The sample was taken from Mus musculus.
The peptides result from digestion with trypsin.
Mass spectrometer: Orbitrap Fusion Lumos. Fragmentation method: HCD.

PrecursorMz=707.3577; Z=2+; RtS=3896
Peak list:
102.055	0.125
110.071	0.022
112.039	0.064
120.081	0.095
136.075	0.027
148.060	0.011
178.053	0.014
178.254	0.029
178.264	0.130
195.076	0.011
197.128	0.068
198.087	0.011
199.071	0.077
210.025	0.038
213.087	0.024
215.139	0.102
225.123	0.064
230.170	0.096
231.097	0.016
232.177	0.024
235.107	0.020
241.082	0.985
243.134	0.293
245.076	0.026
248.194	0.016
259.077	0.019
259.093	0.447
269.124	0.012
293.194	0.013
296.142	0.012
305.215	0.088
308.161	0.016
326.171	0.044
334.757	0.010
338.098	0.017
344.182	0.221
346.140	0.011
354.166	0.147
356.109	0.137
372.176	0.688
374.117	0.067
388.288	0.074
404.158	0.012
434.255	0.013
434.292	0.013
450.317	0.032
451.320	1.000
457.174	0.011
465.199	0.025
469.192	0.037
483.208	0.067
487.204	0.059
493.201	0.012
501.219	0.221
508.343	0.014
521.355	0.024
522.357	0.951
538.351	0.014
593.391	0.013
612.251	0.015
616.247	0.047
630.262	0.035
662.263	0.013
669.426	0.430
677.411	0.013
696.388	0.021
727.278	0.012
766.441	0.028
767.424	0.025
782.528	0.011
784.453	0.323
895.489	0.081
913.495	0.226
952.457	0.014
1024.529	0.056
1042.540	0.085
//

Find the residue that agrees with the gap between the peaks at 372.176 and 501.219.
A difference of 129.043 is observed; it matches glutamate (E), residue mass 129.043.

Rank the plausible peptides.
- [Acetyl]-SELEEDFAK[TMTpro]: very high, 99%

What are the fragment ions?
451.320	y1
522.357	y2
669.426	y3
784.453	y4
913.495	y5
1042.540	y6
259.093	b2
372.176	b3
501.219	b4
630.262	b5
434.292	y1-NH3
766.441	y4-H2O
767.424	y4-NH3
895.489	y5-H2O
1024.529	y6-H2O
241.082	b2-H2O
354.166	b3-H2O
483.208	b4-H2O
612.251	b5-H2O
727.278	b6-H2O
102.055	a1
231.097	a2
344.182	a3
215.139	int(EL-CO)
225.123	int(EL-H2O)
243.134	int(EL)
245.076	int(ED)
356.109	int(EED-H2O)
374.117	int(EED)
487.204	int(LEED)
120.081	immonium F
305.215	whole tag

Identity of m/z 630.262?
That's b5 at m/z 630.262, in other words the first 5 residues (SELEE), charge 1+.

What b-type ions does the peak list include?
b2, b3, b4 and b5.